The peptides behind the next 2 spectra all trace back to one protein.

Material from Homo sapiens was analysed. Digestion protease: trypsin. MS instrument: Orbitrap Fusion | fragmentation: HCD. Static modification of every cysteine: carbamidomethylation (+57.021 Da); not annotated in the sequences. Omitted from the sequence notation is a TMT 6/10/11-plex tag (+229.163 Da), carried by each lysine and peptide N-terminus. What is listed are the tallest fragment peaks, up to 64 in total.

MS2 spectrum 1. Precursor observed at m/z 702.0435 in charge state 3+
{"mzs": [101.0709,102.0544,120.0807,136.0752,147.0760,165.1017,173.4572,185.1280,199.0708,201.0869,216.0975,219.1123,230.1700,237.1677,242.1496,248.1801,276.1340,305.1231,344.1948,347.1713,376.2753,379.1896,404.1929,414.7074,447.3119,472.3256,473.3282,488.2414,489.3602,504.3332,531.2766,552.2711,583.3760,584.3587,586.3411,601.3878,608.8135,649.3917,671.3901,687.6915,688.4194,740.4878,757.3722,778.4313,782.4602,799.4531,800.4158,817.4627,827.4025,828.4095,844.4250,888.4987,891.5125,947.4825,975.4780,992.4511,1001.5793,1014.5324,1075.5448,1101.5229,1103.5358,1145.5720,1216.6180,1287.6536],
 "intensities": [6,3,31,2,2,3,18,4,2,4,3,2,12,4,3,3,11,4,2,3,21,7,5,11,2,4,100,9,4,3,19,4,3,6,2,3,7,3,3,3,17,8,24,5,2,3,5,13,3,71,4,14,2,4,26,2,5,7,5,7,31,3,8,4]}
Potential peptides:
1) WDPEAFQLAESQPK (0.99)
Peaks accounted for: 376.2753 -> y1; 473.3282 -> y2; 237.1677 -> y2(2+); 601.3878 -> y3; 688.4194 -> y4; 817.4627 -> y5; 888.4987 -> y6; 1001.5793 -> y7; 531.2766 -> b2; 757.3722 -> b4; 828.4095 -> b5; 975.4780 -> b6; 1103.5358 -> b7; 1216.6180 -> b8; 1287.6536 -> b9; 583.3760 -> y3-H2O; 584.3587 -> y3-NH3; 671.3901 -> y4-NH3; 799.4531 -> y5-H2O; 800.4158 -> a5; 947.4825 -> a6; 1075.5448 -> a7; 185.1280 -> LA internal; 201.0869 -> EA internal; 216.0975 -> SQ internal; 219.1123 -> AF internal; 242.1496 -> QL internal; 276.1340 -> FQ internal; 347.1713 -> AFQ internal; 101.0709 -> imm Q; 102.0544 -> imm E; 120.0807 -> imm F; 230.1700 -> intact tag

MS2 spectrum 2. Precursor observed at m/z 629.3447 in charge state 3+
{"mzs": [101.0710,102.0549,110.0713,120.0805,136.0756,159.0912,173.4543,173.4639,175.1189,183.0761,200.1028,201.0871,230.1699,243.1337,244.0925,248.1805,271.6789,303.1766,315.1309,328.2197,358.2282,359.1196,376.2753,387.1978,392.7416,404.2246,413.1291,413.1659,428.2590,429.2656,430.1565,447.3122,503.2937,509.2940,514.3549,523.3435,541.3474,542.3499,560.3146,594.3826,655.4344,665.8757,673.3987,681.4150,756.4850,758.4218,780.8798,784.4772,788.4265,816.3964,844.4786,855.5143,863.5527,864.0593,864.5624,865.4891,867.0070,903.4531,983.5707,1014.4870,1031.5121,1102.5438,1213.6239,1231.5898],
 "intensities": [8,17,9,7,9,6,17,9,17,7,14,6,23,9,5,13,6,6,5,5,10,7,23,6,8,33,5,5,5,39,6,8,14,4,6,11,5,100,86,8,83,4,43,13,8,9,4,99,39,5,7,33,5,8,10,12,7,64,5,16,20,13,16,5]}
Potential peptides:
1) QALLEAQDDLGVTQR (0.99)
Peaks accounted for: 175.1189 -> y1; 303.1766 -> y2; 404.2246 -> y3; 503.2937 -> y4; 560.3146 -> y5; 673.3987 -> y6; 788.4265 -> y7; 903.4531 -> y8; 1031.5121 -> y9; 1102.5438 -> y10; 1231.5898 -> y11; 358.2282 -> b1; 429.2656 -> b2; 542.3499 -> b3; 655.4344 -> b4; 784.4772 -> b5; 855.5143 -> b6; 983.5707 -> b7; 1213.6239 -> b9; 387.1978 -> y3-NH3; 1014.4870 -> y9-NH3; 514.3549 -> a3; 756.4850 -> a5; 183.0761 -> EA-H2O internal; 200.1028 -> AQ internal; 201.0871 -> EA internal; 243.1337 -> LE internal; 244.0925 -> QD internal; 315.1309 -> AQD internal; 359.1196 -> QDD internal; 430.1565 -> AQDD internal; 101.0710 -> imm Q; 102.0549 -> imm E; 230.1699 -> intact tag

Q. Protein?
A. Dynein axonemal heavy chain 1 (DNAH1, Q9P2D7).